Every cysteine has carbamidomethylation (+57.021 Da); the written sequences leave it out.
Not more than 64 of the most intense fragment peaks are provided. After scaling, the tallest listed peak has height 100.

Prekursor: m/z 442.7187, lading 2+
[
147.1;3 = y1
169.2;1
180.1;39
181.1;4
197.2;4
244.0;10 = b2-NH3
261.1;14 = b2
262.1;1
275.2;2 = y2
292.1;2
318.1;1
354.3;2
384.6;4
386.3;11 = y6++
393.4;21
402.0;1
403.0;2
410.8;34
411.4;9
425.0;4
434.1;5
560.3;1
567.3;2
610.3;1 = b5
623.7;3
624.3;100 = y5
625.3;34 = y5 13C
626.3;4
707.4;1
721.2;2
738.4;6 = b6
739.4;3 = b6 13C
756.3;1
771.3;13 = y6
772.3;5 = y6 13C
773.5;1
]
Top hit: LM[+15.9949]GEYQK
Confidence: 0.99
Formula: C38H61N9O13S | Intensity explained: 57% | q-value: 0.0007 | Observed mass: 883.423 Da | Order taken from the database: G3-Y5

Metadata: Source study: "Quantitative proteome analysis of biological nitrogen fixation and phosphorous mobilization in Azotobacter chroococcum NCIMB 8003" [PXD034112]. Sample conditions: organism: Azotobacter chroococcum; strain: NCIMB 8003; material: cells. Peptides were produced with trypsin as the protease. Run on Orbitrap Fusion, fragmented with CID. Low-resolution MS/MS; allow 0.5 m/z on fragment masses.